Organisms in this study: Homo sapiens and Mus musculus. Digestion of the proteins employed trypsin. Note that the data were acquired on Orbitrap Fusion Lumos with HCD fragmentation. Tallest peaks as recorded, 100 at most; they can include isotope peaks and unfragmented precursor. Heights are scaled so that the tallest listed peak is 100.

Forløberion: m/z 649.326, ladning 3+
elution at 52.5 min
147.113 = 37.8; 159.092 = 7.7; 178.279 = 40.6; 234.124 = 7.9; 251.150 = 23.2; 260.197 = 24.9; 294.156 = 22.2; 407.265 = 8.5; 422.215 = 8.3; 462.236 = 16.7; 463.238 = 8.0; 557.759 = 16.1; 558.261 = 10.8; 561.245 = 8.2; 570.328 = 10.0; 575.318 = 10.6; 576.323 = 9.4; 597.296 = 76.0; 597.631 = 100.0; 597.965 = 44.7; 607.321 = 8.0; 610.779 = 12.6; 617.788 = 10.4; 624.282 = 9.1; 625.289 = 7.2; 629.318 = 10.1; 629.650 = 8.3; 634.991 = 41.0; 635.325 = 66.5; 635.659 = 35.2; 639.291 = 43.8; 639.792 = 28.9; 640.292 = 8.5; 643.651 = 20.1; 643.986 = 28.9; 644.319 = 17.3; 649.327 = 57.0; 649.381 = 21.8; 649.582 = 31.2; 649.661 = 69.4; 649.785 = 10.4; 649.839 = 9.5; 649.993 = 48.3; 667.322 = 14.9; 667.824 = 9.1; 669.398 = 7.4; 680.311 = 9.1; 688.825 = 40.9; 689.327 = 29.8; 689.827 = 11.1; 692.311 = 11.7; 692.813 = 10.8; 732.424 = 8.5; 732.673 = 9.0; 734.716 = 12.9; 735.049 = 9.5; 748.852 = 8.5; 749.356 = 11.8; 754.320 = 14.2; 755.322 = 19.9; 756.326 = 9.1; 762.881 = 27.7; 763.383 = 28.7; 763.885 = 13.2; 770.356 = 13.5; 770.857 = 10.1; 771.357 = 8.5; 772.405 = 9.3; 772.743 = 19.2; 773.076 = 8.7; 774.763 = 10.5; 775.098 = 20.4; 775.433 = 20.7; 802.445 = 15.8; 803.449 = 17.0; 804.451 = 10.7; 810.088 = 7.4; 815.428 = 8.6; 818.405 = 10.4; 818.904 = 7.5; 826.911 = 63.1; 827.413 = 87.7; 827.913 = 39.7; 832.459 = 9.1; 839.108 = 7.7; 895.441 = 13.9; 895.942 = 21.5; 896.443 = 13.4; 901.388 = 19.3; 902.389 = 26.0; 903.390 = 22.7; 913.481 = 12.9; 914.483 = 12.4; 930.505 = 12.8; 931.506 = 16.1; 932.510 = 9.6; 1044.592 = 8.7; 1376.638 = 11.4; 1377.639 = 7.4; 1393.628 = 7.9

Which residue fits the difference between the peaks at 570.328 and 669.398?
Taking the difference yields 99.070, in agreement with valine (V), residue mass 99.068.

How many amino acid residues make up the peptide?
It has 14 residues.

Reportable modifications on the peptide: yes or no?
Affirmative: carbamylation on the N-terminus.

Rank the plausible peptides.
(carb)-LHQMEREFYVYFLK
Confidence: good, 85%

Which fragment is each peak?
y13+++ 13C at 597.631 | y12++ 13C at 827.413 | y13+++ at 597.296 | precursor+++ 13C at 649.661 | y12++ at 826.911 | precursor+++ at 649.327 | precursor+++ 13C2 at 649.993 | y13+++ 13C2 at 597.965 | b9++ at 639.291 | b10++ at 688.825 | y12++ 13C2 at 827.913 | y1 at 147.113 | b10++ 13C at 689.327 | precursor-NH3+++ 13C at 643.986 | b9++ 13C at 639.792 | y11++ 13C at 763.383 | y11++ at 762.881 | y2 at 260.197 | b2 at 294.156 | y13++ 13C at 895.942 | precursor-NH3+++ at 643.651 | precursor-NH3+++ 13C2 at 644.319 | b8++ at 557.759 | y13++ at 895.441 | b11++ at 770.356 | y13++ 13C2 at 896.443 | y11++ 13C2 at 763.885 | b10 at 1376.638 | b10++ 13C2 at 689.827 | b8++ 13C at 558.261 | y12-NH3++ at 818.405 | b11++ 13C at 770.857 | y4 at 570.328 | y6 at 832.459 | b10-NH3++ at 680.311 | y6-NH3 at 815.428 | b11++ 13C2 at 771.357 | b9++ 13C2 at 640.292 | y3 at 407.265 | b3 at 422.215 | y12-NH3++ 13C at 818.904 | y5 at 669.398 | b10 13C at 1377.639